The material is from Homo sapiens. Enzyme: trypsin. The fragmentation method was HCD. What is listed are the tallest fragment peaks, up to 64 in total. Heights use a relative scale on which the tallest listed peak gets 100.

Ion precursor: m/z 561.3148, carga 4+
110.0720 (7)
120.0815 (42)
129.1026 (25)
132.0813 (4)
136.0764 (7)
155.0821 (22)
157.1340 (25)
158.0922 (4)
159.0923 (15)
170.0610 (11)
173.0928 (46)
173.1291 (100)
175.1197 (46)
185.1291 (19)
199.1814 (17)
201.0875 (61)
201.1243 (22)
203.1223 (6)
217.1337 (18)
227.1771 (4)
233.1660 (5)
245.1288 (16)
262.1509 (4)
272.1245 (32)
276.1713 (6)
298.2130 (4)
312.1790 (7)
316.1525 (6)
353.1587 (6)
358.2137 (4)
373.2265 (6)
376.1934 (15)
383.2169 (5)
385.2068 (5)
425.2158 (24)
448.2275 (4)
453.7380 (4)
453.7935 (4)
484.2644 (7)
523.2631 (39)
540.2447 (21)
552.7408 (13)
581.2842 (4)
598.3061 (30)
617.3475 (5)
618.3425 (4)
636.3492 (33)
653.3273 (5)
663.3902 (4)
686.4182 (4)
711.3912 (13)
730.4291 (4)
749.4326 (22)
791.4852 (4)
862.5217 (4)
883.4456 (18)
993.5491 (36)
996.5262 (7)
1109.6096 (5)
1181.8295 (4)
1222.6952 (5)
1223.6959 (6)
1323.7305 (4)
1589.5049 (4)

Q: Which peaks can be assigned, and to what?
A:
110.0720 immonium H
158.0922 y1-NH3
173.0928 a2
175.1197 y1
201.0875 b2
272.1245 b3
298.2130 int(ALL)
312.1790 y2
353.1587 int(AGSH)
383.2169 y3
385.2068 b4
484.2644 y4
581.2842 y5-NH3
598.3061 y5
711.3912 y6
883.4456 y8
996.5262 y9
1109.6096 y10
1222.6952 y11
1223.6959 y11 13C

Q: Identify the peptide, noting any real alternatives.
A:
* AEALLAAGSHVIILGDLNTAHR, very high, 99%

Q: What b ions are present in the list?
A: b2, b3 and b4.

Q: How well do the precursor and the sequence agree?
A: Since the calculated m/z is 561.3130, the error works out to +3.2 ppm.

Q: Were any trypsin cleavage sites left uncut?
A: Count: 0.